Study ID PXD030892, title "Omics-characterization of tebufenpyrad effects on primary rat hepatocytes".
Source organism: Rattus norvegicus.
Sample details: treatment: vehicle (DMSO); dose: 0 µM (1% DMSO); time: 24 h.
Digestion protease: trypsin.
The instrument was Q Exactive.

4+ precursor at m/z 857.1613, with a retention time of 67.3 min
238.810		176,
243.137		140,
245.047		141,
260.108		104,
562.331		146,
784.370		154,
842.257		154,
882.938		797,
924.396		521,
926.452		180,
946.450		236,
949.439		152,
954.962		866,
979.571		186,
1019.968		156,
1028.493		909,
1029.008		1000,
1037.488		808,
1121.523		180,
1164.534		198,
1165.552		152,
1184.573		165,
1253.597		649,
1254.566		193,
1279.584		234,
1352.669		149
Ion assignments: y8 = 949.439; y11 = 1164.534; y12 = 1279.584; y16++ = 882.938; y17++ = 926.452; y18++ = 954.962; y19++ = 1028.493; b9 = 924.396; b10 = 1037.488; b11 = 1184.573; y18-NH3++ = 946.450; y19-NH3++ = 1019.968; b12-H2O = 1253.597; b13-H2O = 1352.669
Peptide call: TVIGDHGDELFSVFGSPFLKDGASEEETNLSK [65%]; else TVIGDHGDEIFSVFGSPFLKDGASEEETNLSK [25%]
Measured neutral mass: 3424.616 Da